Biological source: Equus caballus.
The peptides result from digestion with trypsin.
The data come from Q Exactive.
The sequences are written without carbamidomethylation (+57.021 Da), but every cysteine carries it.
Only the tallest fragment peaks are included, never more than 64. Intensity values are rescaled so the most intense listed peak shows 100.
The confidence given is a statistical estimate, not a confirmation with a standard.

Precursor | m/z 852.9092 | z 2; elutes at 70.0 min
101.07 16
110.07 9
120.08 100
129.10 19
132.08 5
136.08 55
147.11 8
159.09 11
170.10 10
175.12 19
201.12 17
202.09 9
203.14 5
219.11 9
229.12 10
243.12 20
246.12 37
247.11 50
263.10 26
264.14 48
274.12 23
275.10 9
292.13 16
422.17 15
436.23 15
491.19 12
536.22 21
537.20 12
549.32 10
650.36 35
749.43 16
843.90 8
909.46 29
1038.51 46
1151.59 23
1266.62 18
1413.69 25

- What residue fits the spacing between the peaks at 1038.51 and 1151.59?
  The residue matching the gap of 113.08 is leucine or isoleucine (L/I), residue mass 113.08.

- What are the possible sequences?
  QYFDIECVTLNFR (99%)

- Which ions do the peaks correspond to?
  101.07 a1
120.08 Imm-F
136.08 Imm-Y
175.12 y1
201.12 VT internal
229.12 DI internal
263.10 FD internal
264.14 a2
274.12 b2-H2O
275.10 b2-NH3
292.13 b2
422.17 b3-NH3
436.23 y3
536.22 b4-H2O
537.20 b4-NH3
549.32 y4
650.36 y5
749.43 y6
843.90 p-H2O++
909.46 y7
1038.51 y8
1151.59 y9
1266.62 y10
1413.69 y11

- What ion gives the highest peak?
  The peak at m/z 120.08 comes from Imm-F, that is, the immonium ion of phenylalanine.

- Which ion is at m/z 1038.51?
  Assignment for m/z 1038.51: y8, i.e. the last 8 residues (ECVTLNFR), charge 1+.